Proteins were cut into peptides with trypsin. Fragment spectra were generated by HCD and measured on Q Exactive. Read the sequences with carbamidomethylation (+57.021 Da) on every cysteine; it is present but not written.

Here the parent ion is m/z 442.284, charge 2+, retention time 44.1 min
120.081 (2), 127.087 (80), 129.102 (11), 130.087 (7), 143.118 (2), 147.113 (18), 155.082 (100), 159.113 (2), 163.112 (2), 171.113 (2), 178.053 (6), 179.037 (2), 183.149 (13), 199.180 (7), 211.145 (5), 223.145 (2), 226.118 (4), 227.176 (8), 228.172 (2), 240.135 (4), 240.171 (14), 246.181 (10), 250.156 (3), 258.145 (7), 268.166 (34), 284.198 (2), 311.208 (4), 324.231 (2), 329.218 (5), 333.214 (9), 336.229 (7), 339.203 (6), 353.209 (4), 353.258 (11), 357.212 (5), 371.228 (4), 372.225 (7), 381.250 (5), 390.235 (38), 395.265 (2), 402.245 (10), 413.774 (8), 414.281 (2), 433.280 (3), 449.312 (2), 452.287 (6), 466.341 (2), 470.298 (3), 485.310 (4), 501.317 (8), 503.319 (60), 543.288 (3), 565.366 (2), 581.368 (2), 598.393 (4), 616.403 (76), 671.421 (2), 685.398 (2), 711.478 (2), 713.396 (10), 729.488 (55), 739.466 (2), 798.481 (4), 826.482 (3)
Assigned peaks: y1 147.113, y2 246.181, y3 333.214, y4 390.235, y5 503.319, y6 616.403, y7 729.488, y8(2+) 413.774, b2 155.082, b3 268.166, b4 381.250, y1-18 129.102, y1-17 130.087, y2-18 228.172, y4-18 372.225, y5-18 485.310, y6-18 598.393, y7-18 711.478, b3-18 250.156, a2 127.087, a3 240.171, a4 353.258, p-18(2+) 433.280, LG-28 internal 143.118, LG internal 171.113, PL-28 internal 183.149, LL-28 internal 199.180, PL internal 211.145, LL internal 227.176, LGS-18 internal 240.135, LGS internal 258.145, LLG internal 284.198, PLL internal 324.231, LGSV internal 357.212, LLGS internal 371.228, PLLLGS internal 581.368
Candidate: GPLLLGSVK (very strong)
Modifications: none | Chemical formula: C41H74N10O11 | Calculated monoisotopic mass: 882.5539 Da | Intensity explained: 85% | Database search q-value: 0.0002 | Order not shown by the fragments: none